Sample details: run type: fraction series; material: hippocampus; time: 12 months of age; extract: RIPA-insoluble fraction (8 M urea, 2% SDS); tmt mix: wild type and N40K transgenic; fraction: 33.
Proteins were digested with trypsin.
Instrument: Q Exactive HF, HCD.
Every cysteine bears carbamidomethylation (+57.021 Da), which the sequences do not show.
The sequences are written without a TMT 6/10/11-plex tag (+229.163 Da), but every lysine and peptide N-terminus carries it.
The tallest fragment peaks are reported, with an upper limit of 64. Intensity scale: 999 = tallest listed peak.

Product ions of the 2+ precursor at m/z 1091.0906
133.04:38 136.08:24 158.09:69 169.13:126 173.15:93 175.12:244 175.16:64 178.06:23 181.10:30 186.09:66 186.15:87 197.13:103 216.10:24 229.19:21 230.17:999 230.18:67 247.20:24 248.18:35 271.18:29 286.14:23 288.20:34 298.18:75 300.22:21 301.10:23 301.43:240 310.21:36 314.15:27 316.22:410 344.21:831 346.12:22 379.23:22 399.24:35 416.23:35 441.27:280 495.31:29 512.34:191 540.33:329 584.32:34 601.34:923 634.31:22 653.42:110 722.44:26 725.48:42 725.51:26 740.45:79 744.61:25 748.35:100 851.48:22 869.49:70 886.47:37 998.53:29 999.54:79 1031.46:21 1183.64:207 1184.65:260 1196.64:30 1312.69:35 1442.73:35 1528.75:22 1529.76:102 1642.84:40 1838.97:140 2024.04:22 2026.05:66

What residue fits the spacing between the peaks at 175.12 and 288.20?
The match is leucine or isoleucine (L/I): gap 113.08, residue mass 113.08.

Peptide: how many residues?
18 residues.

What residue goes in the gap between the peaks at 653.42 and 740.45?
The interval measures 87.03 and matches serine (S), residue mass 87.03.

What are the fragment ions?
y1 +R = 175.12; y2 +L = 288.20; y5 +GQQ = 601.34; y8 +LGD = 886.47; y11 +PTV = 1183.64; y12 +E = 1312.69; y14 +SE = 1528.75; b1 +N = 344.21; b2 +P = 441.27; b3 +V = 540.33; b4 +L = 653.42; b5 +S = 740.45; b6 +E = 869.49; b7 +E = 998.53; b9 +PT = 1196.64; y1-NH3 = 158.09; y2-NH3 = 271.18; y3-NH3 = 399.24; y5-NH3 = 584.32; b5-H2O = 722.44; b6-H2O = 851.48; a1 = 316.22; a3 = 512.34; internal PV-CO = 169.13; internal GQ = 186.09; internal PV = 197.13; internal LGD = 286.14; internal PTV = 298.18; internal PVL = 310.21; internal GQQ = 314.15; internal SEE = 346.12; whole tag = 230.17; y11 13C = 1184.65

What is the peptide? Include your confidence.
1. NPVLSEEPTVLGDGQQLR: 99%